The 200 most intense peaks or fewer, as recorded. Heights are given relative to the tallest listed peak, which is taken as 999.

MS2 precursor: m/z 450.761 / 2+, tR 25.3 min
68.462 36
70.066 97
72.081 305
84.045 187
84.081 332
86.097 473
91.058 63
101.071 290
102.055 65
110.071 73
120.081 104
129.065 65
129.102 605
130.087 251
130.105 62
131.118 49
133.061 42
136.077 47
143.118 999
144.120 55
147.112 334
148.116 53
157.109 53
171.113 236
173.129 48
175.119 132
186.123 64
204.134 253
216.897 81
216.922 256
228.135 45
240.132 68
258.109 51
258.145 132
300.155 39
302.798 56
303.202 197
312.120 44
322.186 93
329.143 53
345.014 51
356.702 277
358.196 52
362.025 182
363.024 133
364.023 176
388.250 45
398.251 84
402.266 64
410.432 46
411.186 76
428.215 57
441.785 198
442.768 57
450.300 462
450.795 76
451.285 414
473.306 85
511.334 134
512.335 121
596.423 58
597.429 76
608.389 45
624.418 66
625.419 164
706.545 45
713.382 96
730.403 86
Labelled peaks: 143.118 a2 | 129.102 y1-H2O | 86.097 imm(L/I) | 147.112 y1 | 84.081 imm(K-NH3) | 72.081 imm(V) | 101.071 int. GA-CO | 356.702 y8-H2O^2 | 204.134 y2 | 130.087 y1-NH3 | 171.113 b2 | 303.202 y3 | 84.045 imm(E-H2O) | 713.382 y8-NH3 | 730.403 y8 | 473.306 y5 | 102.055 imm(E) | 129.065 int. GA | 186.123 y2-H2O | 402.266 y4 | 130.105 y1-H2O M+1 | 428.215 b5 | 144.120 a2 M+1 | 329.143 int. AGEA | 148.116 y1 M+1 | 258.109 int. AGE | 300.155 int. EAV
Call: LGAGEAVVGK
Posterior probability: 99%
PTMs: none; Chemical formula: C39H69N11O13; Calculated mass: 899.5076 Da; Explained intensity: 57%; Backbone bonds with an ion: 6 of 9; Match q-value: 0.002; Protein: R3H domain containing 1 (R3hdm1, E9Q9Q2); Species: Mus musculus; Neutral mass: 899.507 Da; Peptide ends: one end was not made by the enzyme; Order not fixed by the main ion series: L1-G2, A3-E5

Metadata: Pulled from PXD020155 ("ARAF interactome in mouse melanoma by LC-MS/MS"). Sample source (organism): Mus musculus. Conditions of this sample: strain: NRAS-mutated mouse melanoma cells; material: cultured melanoma cells; medium: HAM F-12 with 10% fetal bovine serum; extract: anti-ARAF immunoprecipitation, on-bead tryptic digest. enzyme=trypsin. Setup: Q Exactive HF-X, HCD.